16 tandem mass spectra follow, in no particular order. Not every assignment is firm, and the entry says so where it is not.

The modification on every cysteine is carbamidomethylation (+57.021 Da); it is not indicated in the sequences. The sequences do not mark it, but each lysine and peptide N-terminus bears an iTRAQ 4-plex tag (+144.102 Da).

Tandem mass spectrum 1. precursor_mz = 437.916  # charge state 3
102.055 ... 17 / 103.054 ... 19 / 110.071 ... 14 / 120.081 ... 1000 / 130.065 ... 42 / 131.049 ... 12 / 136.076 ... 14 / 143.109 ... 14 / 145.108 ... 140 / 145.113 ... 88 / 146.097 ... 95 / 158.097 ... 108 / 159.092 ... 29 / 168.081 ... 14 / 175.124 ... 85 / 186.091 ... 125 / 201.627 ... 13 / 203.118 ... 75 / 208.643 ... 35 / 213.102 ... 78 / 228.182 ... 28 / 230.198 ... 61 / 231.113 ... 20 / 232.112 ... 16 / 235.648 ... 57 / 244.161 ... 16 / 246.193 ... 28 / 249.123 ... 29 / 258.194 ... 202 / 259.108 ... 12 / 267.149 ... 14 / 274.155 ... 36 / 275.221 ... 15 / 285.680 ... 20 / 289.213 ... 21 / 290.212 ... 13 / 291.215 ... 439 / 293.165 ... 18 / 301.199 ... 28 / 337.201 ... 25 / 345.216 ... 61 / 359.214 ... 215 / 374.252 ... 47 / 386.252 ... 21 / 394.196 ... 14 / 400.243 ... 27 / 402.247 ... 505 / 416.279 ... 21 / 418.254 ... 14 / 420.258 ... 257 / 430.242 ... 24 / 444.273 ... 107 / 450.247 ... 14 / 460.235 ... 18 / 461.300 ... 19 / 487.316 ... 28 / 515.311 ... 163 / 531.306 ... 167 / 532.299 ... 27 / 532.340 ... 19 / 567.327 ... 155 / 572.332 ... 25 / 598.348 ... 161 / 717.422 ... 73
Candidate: none found

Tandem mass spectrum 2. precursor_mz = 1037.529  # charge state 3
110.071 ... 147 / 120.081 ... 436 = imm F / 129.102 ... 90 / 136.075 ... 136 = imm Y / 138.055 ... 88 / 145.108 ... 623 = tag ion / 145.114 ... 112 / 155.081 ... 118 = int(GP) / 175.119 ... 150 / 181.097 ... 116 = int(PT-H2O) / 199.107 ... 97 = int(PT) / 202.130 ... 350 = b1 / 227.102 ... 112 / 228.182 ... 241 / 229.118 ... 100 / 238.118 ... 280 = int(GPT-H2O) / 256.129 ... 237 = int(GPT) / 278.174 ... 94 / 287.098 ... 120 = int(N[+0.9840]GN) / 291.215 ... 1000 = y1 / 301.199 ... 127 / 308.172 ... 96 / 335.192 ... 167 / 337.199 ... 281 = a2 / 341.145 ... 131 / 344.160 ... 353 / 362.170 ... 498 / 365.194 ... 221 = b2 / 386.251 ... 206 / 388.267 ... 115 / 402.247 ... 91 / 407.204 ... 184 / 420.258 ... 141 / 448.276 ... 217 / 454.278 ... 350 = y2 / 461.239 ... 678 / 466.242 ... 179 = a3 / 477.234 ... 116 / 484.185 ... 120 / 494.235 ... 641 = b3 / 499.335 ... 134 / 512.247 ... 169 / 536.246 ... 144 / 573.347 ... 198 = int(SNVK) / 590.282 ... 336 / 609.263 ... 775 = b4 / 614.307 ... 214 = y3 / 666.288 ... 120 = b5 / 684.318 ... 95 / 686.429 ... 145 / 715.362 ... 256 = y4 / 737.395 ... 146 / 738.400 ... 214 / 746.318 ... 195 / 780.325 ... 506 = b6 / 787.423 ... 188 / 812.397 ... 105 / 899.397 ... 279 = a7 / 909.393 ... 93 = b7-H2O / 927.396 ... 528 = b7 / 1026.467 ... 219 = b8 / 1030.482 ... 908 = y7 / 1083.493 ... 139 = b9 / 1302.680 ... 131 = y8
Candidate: GYEN[+0.9840]GNFVGPTIISNVKPSMTCYK picked at isotope +1, good, 90%

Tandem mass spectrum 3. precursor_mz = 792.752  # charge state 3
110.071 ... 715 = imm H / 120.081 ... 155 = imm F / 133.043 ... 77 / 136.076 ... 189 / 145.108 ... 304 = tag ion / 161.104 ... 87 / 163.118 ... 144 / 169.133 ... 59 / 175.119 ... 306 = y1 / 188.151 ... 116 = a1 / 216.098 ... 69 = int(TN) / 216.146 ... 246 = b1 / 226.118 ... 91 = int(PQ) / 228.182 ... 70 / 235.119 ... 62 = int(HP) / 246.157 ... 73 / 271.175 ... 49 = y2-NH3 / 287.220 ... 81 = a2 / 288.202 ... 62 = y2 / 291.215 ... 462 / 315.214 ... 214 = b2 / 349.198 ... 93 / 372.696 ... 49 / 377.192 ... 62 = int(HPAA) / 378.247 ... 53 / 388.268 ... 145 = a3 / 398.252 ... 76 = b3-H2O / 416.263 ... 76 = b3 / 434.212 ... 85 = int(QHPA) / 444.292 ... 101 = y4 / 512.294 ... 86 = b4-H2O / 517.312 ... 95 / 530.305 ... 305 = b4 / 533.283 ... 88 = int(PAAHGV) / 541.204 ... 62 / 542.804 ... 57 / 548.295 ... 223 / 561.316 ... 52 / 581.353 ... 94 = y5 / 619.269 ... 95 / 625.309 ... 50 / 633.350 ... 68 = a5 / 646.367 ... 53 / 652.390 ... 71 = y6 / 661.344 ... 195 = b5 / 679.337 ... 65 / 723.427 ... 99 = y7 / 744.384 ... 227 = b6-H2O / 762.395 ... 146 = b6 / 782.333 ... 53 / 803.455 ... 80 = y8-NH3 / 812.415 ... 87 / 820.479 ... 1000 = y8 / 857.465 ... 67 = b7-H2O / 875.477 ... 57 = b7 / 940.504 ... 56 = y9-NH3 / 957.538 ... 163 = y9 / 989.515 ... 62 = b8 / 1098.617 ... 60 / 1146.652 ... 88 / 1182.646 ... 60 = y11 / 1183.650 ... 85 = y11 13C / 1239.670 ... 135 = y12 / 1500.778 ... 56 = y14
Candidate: AVTNMTLNFGPQHPAAHGVLR picked at isotope +1, firm, 99%

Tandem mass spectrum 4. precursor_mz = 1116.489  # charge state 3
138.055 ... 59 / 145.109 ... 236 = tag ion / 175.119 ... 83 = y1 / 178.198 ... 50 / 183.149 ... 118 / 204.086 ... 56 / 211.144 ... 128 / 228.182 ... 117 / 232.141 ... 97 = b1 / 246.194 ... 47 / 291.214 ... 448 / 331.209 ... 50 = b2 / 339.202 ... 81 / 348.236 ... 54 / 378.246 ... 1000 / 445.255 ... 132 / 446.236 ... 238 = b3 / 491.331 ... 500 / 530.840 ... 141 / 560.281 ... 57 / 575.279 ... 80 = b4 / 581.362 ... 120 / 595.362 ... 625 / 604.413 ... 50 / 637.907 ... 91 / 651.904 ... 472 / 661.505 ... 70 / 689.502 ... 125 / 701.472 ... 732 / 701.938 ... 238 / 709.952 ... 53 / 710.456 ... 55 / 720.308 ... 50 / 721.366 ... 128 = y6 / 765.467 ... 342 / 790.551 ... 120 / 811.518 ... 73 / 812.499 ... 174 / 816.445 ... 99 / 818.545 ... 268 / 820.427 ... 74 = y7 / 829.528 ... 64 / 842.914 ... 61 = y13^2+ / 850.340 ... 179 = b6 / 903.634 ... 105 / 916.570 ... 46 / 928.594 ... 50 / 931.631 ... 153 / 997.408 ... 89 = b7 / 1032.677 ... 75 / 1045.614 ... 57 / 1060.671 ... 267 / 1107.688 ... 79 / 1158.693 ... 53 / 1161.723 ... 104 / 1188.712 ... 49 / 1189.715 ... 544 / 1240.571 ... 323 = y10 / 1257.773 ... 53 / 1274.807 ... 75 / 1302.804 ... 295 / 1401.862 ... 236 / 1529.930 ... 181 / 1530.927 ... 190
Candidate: SVDECDFVEYCN[+0.9840]GKDPYCVPNTYAR, good, 85%

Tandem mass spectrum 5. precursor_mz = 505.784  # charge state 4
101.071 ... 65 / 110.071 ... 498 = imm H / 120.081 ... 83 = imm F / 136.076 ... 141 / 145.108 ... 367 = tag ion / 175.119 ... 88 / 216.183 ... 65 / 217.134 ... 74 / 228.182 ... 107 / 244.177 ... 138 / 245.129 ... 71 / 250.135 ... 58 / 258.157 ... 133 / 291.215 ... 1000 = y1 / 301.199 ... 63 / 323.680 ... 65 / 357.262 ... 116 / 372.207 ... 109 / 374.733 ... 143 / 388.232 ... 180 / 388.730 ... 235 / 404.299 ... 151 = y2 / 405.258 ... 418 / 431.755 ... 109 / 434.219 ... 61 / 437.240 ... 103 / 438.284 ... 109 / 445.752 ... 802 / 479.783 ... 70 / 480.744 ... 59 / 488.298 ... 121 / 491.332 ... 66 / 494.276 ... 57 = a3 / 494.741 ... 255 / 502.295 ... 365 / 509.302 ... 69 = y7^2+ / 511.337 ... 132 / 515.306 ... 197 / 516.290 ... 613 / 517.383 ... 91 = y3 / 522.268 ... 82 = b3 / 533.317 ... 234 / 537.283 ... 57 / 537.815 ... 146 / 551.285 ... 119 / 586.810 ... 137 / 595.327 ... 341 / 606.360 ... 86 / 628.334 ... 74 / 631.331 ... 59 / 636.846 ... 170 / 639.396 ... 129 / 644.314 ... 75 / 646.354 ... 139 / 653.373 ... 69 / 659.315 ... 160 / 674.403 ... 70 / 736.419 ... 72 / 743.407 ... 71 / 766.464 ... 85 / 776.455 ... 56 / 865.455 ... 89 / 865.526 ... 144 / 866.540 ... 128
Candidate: ETFHPFVPEHHLIK picked at isotope +1, fair, 70%

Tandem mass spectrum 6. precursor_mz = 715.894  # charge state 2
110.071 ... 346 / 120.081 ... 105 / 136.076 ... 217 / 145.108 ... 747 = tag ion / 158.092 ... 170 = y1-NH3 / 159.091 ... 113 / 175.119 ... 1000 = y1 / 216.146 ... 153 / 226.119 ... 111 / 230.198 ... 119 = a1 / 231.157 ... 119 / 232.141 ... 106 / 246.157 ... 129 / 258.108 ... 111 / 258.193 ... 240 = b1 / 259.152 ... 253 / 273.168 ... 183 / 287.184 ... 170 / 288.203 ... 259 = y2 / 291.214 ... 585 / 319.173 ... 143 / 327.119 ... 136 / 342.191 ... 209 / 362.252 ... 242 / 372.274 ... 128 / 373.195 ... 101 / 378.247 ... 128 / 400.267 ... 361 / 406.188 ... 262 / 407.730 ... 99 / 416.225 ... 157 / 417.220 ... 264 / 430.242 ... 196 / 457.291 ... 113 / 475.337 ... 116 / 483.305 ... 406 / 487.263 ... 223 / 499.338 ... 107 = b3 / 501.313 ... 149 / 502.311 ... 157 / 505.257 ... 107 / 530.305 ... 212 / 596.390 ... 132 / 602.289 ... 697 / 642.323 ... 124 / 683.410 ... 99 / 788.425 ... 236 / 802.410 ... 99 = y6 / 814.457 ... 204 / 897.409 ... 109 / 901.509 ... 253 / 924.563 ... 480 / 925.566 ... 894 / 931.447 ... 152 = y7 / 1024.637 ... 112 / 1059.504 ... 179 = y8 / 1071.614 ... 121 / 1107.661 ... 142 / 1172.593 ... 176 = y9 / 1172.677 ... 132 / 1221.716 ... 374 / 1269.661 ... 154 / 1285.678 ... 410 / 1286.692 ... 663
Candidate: LLQEQEQELR picked at isotope +1, firm, 99%

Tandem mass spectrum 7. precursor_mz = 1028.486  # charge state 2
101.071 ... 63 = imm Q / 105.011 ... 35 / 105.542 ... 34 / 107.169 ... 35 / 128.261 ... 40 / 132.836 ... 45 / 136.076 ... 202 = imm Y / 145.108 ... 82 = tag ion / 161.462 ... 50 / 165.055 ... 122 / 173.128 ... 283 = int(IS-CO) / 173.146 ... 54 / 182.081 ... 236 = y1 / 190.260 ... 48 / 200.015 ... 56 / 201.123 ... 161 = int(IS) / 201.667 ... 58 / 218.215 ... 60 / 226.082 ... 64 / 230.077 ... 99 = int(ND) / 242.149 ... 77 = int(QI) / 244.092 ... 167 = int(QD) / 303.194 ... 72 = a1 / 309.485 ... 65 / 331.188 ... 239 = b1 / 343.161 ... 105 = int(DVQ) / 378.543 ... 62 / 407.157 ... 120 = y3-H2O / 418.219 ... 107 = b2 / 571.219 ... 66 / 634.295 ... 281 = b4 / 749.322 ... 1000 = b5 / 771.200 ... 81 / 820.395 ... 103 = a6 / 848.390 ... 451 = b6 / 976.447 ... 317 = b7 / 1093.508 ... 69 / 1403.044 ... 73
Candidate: WSTDDVQINDISLQDY, good, 90%

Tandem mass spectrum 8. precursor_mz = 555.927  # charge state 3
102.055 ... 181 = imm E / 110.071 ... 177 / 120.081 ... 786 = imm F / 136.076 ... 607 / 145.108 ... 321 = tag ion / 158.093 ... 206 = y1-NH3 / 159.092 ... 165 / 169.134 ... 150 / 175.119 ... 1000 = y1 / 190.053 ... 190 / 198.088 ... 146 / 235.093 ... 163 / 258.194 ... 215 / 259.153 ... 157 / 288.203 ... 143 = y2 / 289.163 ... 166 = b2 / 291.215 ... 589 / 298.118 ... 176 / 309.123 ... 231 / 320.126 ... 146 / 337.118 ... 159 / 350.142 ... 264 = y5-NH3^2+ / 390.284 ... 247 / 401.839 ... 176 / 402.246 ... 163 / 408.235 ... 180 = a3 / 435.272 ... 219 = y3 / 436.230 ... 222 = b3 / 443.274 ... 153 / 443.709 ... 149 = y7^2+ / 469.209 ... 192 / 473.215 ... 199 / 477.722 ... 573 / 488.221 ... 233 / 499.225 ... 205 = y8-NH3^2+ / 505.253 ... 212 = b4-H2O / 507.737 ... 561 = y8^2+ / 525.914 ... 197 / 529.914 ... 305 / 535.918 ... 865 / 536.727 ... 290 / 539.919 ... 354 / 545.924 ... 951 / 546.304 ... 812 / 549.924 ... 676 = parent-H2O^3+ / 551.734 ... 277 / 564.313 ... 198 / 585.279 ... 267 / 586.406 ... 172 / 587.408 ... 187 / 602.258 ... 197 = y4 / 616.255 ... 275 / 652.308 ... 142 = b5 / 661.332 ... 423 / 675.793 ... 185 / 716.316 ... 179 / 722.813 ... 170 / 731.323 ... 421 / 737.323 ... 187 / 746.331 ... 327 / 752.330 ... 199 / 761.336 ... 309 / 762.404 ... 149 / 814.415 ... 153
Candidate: GSFSEQGINEFLR, carrying a calcium ion in place of two protons (+37.947 Da) at an undetermined site, good, 90%

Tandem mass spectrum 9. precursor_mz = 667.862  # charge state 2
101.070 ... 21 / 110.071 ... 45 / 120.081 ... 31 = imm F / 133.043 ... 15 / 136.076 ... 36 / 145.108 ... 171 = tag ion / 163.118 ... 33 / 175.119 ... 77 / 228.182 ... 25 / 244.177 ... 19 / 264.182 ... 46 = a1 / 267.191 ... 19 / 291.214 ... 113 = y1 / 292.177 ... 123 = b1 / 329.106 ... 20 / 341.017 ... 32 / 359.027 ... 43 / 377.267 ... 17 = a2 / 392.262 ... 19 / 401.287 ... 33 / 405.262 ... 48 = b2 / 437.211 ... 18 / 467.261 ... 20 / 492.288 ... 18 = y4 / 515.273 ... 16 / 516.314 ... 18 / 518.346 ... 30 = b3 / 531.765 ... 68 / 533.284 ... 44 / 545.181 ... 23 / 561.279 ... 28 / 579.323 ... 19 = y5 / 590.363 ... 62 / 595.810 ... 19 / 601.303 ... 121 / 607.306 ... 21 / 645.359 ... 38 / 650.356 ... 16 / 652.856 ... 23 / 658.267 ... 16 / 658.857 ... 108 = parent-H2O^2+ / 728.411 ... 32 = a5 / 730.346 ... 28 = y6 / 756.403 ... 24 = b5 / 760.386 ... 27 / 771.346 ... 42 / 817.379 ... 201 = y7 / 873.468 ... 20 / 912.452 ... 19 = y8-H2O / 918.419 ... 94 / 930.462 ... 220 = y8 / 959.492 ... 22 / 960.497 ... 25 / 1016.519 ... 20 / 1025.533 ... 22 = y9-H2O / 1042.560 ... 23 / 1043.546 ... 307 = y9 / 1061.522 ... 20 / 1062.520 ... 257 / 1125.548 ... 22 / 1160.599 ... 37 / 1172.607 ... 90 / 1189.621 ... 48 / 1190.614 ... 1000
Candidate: FLLSESGSGK plus a sodium ion in place of a proton (+21.982 Da), site not determined, good, 90%

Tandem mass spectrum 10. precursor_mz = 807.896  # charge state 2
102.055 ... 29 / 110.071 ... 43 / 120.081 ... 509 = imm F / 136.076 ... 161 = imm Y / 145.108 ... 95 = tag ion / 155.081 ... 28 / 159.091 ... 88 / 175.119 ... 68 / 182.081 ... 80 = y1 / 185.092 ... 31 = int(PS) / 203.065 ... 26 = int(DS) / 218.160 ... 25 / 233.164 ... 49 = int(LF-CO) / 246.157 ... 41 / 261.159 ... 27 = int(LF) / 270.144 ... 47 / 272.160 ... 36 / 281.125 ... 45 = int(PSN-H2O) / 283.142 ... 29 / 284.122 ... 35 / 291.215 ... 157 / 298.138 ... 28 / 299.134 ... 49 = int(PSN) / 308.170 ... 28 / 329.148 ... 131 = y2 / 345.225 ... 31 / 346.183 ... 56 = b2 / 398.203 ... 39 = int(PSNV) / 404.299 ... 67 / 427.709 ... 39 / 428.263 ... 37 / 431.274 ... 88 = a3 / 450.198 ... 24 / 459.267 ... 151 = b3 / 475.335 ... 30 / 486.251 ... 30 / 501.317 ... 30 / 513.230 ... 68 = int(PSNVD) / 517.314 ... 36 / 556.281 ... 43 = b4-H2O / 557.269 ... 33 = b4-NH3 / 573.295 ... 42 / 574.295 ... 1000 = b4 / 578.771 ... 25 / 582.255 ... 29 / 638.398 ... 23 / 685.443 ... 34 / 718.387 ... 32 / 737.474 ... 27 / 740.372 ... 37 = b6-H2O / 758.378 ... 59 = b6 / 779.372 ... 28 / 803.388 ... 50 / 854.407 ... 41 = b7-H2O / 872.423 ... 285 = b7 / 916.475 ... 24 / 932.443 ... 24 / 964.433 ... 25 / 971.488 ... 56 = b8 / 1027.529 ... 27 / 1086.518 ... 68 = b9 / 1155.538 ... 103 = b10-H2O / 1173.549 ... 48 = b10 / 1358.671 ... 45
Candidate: SNLDPSNVDSLFY, firm, 99%

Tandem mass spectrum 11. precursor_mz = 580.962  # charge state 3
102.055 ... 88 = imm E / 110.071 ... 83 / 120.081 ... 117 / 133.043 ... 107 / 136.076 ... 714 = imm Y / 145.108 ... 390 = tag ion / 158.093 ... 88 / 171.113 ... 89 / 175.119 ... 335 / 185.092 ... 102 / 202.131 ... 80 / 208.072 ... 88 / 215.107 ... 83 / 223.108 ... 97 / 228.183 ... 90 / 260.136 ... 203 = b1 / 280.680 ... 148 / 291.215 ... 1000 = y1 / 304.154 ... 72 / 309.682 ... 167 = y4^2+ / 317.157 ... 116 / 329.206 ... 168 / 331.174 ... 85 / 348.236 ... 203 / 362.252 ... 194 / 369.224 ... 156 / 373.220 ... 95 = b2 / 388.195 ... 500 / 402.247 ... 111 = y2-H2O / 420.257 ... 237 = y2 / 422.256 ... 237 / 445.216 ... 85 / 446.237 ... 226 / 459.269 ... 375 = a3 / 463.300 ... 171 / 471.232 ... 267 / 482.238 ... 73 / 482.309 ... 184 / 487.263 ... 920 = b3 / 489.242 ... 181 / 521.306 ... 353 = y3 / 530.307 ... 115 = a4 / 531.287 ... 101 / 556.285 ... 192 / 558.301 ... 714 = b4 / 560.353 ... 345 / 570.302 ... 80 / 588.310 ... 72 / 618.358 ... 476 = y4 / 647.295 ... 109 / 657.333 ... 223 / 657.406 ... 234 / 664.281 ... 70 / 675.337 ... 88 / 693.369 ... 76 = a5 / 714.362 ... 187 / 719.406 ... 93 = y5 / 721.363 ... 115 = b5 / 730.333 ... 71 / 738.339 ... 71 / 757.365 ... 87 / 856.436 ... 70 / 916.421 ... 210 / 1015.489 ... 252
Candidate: DINAYNGETPTEK picked at isotope +1, good, 95%

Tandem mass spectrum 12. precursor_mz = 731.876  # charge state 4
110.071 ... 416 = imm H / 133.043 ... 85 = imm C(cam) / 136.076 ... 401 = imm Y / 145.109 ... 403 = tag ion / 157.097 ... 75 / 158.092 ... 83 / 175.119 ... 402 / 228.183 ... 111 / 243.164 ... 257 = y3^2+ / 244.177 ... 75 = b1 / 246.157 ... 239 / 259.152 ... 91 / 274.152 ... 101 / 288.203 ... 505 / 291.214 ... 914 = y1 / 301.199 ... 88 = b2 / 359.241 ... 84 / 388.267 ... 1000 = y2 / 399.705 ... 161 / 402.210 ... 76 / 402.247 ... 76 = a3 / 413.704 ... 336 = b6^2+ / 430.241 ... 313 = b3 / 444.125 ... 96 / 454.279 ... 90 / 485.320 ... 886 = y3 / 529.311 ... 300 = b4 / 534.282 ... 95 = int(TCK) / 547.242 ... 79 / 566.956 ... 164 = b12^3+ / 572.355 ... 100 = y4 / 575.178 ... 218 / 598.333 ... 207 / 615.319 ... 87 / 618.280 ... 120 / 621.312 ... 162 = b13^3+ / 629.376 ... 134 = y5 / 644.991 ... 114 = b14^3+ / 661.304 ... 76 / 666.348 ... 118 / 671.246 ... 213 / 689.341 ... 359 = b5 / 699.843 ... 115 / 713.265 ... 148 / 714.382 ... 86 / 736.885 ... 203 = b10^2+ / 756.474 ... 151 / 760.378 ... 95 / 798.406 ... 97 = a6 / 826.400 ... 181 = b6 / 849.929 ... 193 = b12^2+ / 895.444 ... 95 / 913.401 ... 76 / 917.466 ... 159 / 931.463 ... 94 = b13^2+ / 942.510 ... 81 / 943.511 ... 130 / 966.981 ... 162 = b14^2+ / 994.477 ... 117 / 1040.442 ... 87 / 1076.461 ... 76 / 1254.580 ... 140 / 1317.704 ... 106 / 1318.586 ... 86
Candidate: VGEVCHITCKPEYAYGAAGSPPK picked at isotope +1, firm, 99%

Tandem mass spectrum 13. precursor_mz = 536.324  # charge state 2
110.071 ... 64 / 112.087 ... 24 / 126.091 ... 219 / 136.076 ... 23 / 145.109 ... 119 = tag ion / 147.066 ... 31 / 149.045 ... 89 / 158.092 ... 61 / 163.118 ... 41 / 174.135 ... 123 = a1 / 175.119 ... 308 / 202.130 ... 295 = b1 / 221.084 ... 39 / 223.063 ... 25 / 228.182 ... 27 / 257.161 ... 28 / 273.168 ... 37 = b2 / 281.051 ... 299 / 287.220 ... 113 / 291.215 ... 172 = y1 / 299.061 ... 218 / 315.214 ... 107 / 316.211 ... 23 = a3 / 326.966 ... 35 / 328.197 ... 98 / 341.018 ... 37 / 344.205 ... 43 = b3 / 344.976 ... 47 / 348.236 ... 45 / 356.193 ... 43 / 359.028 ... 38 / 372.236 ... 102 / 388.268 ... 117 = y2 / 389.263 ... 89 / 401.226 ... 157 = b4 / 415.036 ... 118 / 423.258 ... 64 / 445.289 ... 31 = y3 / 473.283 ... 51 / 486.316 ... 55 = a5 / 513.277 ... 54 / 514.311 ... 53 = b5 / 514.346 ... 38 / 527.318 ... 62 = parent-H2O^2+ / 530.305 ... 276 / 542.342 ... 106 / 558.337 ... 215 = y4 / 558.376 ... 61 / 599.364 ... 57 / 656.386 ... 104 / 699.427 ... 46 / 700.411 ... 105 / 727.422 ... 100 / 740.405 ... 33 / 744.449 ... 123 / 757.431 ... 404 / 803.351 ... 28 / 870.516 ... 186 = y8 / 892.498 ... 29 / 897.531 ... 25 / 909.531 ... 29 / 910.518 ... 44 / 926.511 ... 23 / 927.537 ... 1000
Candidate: GAAGLP[+15.9949]GPK, fair, 75%

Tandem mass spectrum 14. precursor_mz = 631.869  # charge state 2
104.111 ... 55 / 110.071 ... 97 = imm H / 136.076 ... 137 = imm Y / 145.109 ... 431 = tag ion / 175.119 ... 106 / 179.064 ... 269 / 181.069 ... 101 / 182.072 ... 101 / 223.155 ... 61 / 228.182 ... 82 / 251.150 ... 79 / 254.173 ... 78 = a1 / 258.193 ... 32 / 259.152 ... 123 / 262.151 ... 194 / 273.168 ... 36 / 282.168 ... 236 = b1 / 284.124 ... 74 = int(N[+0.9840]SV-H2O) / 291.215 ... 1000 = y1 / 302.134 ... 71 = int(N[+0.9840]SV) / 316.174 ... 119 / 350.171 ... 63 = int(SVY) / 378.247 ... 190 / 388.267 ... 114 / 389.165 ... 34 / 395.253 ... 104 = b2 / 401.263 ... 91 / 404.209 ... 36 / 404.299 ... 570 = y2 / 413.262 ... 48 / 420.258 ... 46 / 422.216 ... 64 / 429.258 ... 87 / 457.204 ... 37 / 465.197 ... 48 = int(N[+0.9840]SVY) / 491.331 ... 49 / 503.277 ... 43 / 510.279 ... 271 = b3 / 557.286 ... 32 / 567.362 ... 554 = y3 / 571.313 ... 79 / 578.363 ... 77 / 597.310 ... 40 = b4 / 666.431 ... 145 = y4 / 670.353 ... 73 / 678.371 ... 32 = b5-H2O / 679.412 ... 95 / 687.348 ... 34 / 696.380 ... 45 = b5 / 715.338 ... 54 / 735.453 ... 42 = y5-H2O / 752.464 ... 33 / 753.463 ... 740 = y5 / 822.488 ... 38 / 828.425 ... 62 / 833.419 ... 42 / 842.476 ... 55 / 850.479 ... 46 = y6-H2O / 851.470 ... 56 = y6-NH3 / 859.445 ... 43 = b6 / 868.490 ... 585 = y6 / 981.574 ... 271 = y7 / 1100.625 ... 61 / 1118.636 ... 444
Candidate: HLN[+0.9840]SVYLK, firm, 99%

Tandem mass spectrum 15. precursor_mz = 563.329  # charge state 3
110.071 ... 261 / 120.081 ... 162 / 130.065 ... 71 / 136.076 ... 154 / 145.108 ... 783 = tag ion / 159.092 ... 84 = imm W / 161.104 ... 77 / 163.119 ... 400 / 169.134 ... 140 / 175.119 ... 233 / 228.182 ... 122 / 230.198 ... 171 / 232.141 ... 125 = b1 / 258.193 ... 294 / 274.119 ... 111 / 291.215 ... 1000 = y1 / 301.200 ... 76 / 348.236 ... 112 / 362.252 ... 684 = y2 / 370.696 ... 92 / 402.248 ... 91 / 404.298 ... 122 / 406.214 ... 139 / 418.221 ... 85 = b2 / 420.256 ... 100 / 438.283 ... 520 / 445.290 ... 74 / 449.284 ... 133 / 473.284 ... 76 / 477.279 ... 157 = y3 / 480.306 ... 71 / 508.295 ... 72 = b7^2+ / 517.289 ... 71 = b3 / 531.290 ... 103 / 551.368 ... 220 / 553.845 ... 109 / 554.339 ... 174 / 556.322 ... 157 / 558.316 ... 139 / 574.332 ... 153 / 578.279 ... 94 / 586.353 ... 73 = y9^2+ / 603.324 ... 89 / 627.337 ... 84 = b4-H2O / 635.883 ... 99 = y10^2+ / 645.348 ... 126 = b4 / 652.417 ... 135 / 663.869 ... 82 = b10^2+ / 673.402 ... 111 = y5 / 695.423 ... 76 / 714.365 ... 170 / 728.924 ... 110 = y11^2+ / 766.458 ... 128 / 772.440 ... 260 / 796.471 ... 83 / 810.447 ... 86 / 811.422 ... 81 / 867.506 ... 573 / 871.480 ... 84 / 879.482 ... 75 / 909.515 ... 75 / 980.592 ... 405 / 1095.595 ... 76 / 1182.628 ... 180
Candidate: SWVQTLRPVN[+0.9840]AK, firm, 98%

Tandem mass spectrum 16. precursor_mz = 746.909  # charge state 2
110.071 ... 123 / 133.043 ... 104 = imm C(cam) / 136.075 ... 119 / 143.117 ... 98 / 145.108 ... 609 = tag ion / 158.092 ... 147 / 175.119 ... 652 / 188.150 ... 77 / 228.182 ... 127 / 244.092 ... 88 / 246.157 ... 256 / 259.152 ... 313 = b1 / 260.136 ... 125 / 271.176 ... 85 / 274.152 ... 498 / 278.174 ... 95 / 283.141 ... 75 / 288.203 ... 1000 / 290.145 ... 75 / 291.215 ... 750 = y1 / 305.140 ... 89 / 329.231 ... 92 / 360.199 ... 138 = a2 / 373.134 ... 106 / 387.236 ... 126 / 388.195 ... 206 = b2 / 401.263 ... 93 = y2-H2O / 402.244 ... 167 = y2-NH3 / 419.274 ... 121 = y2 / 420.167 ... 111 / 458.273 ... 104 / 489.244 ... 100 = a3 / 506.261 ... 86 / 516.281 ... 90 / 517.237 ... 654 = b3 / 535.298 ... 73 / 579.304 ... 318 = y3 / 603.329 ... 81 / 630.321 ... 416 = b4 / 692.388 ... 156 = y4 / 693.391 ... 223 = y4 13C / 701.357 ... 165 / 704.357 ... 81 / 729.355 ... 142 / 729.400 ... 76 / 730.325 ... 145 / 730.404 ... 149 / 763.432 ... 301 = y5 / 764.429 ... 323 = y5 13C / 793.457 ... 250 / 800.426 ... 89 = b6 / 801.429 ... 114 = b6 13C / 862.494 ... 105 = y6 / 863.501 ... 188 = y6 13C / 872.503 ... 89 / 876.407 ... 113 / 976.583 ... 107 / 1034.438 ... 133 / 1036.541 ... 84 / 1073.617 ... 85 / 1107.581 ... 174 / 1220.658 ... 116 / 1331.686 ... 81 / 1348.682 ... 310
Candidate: NEELVALCQK picked at isotope +1, firm, 99%

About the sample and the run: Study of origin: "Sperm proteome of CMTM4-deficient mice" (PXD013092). This sample is of Mus musculus origin. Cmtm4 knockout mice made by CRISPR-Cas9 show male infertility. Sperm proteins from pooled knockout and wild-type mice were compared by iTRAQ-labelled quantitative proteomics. Sample conditions: material: sperm; itraq mix: Cmtm4 knockout and wild type. Peptides were produced with trypsin as the protease. The mass spectrometer used for acquisition was Q Exactive.